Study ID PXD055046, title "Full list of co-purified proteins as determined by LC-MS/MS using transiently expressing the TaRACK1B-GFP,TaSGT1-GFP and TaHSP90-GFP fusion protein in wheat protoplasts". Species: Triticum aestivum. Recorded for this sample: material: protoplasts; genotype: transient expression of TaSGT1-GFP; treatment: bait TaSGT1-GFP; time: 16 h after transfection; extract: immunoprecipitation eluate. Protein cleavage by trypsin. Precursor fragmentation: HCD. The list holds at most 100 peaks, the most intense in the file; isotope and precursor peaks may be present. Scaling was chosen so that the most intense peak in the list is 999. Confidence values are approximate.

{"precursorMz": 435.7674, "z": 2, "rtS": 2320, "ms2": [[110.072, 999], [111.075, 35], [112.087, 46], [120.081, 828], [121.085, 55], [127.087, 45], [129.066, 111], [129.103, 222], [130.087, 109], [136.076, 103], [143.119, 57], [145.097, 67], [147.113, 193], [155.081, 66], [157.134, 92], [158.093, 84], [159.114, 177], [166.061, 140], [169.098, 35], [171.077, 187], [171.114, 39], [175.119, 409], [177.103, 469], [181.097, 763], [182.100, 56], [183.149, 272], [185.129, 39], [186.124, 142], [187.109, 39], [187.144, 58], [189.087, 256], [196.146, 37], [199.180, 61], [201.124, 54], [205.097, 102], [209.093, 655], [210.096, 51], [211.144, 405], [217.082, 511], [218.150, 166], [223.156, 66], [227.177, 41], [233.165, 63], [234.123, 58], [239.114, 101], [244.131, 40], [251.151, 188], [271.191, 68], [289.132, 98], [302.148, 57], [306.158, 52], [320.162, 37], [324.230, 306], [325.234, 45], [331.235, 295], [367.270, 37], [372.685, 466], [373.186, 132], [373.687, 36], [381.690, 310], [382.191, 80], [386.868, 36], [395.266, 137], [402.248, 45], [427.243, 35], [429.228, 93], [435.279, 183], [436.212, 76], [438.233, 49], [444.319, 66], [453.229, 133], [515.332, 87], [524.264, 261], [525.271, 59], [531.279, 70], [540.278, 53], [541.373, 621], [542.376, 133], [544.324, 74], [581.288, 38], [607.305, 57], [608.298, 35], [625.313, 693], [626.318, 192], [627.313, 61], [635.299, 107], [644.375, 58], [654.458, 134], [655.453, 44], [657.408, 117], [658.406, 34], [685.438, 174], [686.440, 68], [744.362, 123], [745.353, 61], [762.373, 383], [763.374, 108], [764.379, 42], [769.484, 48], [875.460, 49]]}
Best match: TDIPILAK, 99%
PTMs: none; Elemental formula: C40H71N9O12; Calculated monoisotopic mass: 869.5222 Da; Precursor error: -2.3 ppm; Cleavages seen: 7 of 7; Protein's organism: Triticum aestivum; Observed mass: 869.520 Da; Residues whose order the peaks leave open: none
Matched peaks: 129.103 -> y1-H2O; 130.087 -> y1-NH3; 147.113 -> y1; 189.087 -> a2; 201.124 -> y2-NH3; 217.082 -> b2; 218.150 -> y2; 271.191 -> y5 2+; 331.235 -> y3; 444.319 -> y4; 541.373 -> y5; 542.376 -> y5 isotope; 654.458 -> y6; 769.484 -> y7